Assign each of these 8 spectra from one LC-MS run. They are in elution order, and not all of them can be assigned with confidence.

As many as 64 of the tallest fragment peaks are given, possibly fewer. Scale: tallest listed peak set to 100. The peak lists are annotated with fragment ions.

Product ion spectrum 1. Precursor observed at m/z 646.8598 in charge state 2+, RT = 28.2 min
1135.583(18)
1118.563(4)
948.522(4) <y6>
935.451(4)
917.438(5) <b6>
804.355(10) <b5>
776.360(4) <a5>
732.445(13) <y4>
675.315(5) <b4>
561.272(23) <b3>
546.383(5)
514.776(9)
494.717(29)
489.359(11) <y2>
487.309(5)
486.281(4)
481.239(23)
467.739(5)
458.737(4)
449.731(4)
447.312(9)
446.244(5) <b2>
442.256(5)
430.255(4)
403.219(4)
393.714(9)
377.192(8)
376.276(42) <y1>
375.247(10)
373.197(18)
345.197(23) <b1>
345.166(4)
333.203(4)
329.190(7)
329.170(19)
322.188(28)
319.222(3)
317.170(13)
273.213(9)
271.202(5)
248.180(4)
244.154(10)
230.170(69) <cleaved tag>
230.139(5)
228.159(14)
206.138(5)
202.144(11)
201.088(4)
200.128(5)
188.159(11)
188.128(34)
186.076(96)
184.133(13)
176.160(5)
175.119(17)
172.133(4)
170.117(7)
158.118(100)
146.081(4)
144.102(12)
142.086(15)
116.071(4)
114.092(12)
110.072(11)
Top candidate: [+229.1629]-DTDNELK[+229.1629] - confident
Precursor error: +1.9 ppm
Bonds covered: 6 of 6
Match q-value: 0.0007
Order not shown by the fragments: none

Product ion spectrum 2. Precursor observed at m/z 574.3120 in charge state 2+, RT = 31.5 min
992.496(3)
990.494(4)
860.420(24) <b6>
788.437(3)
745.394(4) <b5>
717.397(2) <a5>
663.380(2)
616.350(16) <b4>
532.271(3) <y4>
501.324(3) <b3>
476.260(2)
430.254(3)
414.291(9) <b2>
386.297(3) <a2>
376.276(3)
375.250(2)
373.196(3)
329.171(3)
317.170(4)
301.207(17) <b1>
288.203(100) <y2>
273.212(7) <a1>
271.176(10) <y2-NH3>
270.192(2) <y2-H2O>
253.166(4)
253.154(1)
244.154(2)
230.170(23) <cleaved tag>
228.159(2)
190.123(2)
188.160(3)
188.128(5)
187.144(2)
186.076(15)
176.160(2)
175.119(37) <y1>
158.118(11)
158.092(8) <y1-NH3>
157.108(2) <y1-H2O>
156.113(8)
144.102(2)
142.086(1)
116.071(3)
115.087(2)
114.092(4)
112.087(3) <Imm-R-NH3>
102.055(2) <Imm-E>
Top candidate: [+229.1629]-ALSDEDIR - confident
Precursor error: +0.9 ppm
Bonds covered: 7 of 7
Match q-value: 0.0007
Order not shown by the fragments: none

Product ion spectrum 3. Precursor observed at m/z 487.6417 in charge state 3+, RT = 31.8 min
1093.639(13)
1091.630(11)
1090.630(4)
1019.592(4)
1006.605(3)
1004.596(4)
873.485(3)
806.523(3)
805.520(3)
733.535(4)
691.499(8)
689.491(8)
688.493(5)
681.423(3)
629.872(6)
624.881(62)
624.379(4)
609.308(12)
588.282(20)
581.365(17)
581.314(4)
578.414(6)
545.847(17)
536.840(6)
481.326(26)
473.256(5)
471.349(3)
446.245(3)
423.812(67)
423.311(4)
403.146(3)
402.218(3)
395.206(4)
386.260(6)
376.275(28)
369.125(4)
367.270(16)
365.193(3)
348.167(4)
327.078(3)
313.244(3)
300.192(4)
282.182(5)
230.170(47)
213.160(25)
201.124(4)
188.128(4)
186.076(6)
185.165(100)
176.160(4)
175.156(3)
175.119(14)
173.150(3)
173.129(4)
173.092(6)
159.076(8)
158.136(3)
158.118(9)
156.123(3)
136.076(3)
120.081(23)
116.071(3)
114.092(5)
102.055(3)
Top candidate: no reliable match

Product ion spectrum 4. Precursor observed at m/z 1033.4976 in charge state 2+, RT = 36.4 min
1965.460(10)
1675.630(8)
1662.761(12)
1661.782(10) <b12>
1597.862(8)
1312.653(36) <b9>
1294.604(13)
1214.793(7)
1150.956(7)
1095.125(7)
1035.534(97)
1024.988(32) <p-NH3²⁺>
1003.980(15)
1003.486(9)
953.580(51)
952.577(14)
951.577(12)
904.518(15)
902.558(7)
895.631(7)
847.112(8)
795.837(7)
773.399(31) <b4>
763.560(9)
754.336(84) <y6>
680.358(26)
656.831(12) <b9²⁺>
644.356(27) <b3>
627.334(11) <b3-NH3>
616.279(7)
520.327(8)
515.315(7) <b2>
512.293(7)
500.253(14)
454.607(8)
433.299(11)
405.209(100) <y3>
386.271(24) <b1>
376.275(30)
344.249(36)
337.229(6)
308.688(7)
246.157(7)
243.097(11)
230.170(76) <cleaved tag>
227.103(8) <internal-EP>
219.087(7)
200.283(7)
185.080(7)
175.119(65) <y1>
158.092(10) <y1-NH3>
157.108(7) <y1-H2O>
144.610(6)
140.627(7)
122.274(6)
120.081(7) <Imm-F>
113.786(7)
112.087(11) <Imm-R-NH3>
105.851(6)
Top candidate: [+229.1629]-REEEPEVVDSFDTER - confident
Precursor error: +0.2 ppm
Bonds covered: 7 of 14
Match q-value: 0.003
Order not shown by the fragments: P5-D9, S10-D12, T13-E14

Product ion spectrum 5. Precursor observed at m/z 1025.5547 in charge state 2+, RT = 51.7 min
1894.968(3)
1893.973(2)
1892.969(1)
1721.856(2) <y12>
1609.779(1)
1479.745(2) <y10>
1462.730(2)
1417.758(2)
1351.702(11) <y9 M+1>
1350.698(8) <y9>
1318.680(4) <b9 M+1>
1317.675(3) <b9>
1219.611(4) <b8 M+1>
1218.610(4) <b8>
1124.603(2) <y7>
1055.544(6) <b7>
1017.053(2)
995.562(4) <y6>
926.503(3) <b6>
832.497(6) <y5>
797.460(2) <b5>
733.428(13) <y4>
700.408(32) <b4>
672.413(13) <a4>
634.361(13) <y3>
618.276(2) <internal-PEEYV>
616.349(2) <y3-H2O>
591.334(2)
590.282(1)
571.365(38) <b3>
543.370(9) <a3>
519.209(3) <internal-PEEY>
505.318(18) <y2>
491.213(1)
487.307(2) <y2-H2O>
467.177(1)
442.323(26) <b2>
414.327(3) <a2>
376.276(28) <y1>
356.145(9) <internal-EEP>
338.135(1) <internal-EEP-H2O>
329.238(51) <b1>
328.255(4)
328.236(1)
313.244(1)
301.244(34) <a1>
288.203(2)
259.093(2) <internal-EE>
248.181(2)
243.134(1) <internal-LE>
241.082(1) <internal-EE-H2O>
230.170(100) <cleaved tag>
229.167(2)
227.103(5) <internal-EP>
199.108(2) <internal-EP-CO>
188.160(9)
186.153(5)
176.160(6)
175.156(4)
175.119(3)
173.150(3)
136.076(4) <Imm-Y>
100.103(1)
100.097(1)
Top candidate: [+229.1629]-VLEEPEEYVVEEK[+229.1629] - confident
Precursor error: +1.2 ppm
Bonds covered: 12 of 12
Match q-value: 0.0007
Order not shown by the fragments: none

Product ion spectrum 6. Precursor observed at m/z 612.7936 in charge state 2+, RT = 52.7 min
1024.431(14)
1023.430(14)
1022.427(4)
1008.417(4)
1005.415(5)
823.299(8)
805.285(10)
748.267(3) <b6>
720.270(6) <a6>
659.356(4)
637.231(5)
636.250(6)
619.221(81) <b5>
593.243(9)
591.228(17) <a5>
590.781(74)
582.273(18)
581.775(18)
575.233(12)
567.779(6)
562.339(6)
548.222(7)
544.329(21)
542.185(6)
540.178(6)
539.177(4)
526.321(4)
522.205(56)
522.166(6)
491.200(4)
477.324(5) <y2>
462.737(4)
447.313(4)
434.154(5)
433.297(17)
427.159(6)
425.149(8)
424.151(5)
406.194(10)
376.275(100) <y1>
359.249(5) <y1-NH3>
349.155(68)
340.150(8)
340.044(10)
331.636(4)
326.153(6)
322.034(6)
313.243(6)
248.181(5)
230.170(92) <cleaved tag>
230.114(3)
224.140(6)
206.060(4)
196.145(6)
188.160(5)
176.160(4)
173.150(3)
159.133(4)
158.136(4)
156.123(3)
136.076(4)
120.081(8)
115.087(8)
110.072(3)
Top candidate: [+42.0106]-M[+15.9949]PNM[+15.9949]AETK[+229.1629] - probable
Precursor error: -0.2 ppm
Bonds covered: 3 of 7
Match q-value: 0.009
Order not shown by the fragments: M1-A5

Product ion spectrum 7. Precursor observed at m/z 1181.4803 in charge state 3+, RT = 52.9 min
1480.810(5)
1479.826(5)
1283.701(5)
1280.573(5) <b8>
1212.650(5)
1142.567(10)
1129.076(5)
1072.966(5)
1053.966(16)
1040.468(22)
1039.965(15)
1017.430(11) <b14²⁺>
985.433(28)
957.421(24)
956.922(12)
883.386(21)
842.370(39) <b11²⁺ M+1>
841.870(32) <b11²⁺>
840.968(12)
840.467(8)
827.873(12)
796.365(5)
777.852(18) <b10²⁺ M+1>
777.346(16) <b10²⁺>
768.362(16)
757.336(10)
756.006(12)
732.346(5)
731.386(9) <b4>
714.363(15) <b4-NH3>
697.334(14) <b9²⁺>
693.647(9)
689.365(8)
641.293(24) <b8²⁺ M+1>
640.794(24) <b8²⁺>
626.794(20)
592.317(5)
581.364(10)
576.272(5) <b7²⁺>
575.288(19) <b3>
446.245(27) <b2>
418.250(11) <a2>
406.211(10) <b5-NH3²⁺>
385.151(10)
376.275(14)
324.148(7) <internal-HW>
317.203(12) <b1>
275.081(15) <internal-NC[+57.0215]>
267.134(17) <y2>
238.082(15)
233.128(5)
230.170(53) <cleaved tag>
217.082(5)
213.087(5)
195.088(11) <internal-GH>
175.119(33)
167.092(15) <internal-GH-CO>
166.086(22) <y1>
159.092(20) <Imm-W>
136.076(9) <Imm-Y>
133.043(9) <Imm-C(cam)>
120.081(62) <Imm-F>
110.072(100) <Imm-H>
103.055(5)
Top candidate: [+229.1629]-SEERPYC[+57.0215]EIC[+57.0215]EM[+15.9949]FGHWATNC[+57.0215]NDDETF - probable
Precursor error: +0.9 ppm
Bonds covered: 12 of 25
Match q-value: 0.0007
Order not shown by the fragments: P5-C7, M12-G14, H15-E24

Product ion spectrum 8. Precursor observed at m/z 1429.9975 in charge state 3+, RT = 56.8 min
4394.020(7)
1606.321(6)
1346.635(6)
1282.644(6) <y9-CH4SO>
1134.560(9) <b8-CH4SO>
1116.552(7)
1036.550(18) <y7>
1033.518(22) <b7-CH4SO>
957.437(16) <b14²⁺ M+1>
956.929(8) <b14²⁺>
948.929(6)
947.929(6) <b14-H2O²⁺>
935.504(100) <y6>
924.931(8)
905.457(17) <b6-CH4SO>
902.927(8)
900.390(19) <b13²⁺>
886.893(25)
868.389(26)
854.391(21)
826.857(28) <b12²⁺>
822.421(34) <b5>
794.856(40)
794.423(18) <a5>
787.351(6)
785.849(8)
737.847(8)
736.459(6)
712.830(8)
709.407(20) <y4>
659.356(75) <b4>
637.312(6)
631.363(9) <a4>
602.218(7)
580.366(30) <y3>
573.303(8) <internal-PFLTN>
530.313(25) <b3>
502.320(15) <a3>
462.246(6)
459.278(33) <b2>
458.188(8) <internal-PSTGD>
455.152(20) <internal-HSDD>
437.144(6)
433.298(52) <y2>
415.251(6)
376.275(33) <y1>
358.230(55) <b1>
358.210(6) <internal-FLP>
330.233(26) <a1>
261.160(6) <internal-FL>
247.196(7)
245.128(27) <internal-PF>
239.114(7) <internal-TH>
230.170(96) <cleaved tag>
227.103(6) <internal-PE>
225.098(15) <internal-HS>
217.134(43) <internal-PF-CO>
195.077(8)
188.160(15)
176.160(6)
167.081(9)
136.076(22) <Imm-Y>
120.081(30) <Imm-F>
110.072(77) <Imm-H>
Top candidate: [+229.1629]-QTAEYM[+15.9949]QTHSDDFLPFLTNPSTGDM[+15.9949]YTPEEFGK[+229.1629] - probable
Precursor error: +0.0 ppm
Bonds covered: 14 of 32
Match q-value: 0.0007
Order not shown by the fragments: M6-D12, P15-Y26, P28-E29

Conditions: The biological material was derived from Mus musculus. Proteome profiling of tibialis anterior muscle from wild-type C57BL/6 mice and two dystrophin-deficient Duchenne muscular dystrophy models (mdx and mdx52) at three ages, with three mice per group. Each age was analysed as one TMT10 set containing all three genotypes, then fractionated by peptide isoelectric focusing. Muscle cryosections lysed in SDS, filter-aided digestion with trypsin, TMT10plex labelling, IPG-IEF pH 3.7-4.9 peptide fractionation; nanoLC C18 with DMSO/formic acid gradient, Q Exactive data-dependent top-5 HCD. Conditions of this sample: strain: C57BL/6 background; material: tibialis anterior muscle; health: mixed: healthy and Duchenne muscular dystrophy models; time: 16 weeks of age; multiplexed genotypes: wild type, mdx, mdx52 (3 mice each); fraction: IEF fraction 16. Protein cleavage by trypsin. Spectra were recorded on Q Exactive using HCD fragmentation.